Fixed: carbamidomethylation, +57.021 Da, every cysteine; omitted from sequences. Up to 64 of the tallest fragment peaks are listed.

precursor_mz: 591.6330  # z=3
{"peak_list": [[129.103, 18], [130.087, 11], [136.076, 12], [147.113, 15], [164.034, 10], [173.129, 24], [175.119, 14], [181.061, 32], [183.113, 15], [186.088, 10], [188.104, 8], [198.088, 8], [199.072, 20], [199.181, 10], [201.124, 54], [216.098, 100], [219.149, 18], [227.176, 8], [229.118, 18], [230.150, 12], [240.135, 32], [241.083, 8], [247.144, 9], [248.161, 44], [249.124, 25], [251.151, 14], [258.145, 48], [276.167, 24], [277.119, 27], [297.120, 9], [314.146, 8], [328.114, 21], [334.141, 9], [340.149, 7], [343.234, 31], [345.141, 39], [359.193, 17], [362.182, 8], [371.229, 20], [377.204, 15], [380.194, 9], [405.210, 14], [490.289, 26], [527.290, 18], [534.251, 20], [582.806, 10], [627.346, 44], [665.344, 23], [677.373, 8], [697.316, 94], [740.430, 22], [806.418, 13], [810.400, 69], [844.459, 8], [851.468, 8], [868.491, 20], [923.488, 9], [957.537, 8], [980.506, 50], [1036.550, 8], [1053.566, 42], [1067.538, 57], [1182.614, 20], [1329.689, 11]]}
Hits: {"SQEVFEGQQIHLETK": 0.99}
PTMs: none
Theoretical neutral mass: 1771.8741 Da
Precursor mass error: +1.7 ppm
Share of listed intensity explained: 43%
Bond coverage: 12 of 14
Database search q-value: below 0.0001
Stretches of unproven order: S1-Q2, G7-Q8
Marked peaks: 147.11 = y1; 248.16 = y2; 377.20 = y3; 490.29 = y4; 627.35 = y5; 740.43 = y6; 868.49 = y7; 1053.57 = y9; 527.29 = y9 2+; 1182.61 = y10; 1329.69 = y11; 665.34 = y11 2+; 216.10 = b2; 345.14 = b3; 129.10 = y1-H2O; 130.09 = y1-NH3; 230.15 = y2-H2O; 359.19 = y3-H2O; 851.47 = y7-NH3; 1036.55 = y9-NH3; 582.81 = y10-H2O 2+; 198.09 = b2-H2O; 199.07 = b2-NH3; 328.11 = b3-NH3; 188.10 = a2; 314.15 = int(GQQ); 334.14 = int(FEG); 362.18 = int(HLE-H2O); 380.19 = int(HLE)
Likely interfering peptide: ISGLIYEETR (2+, m/z 590.82): 175.12 = y1; 201.12 = b2; 258.15 = b3; 276.17 = y2; 371.23 = b4; 405.21 = y3; 534.25 = y4; 697.32 = y5; 810.40 = y6; 923.49 = y7; 980.51 = y8; 1067.54 = y9

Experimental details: Digestion was done with trypsin. How were the ions fragmented? By HCD.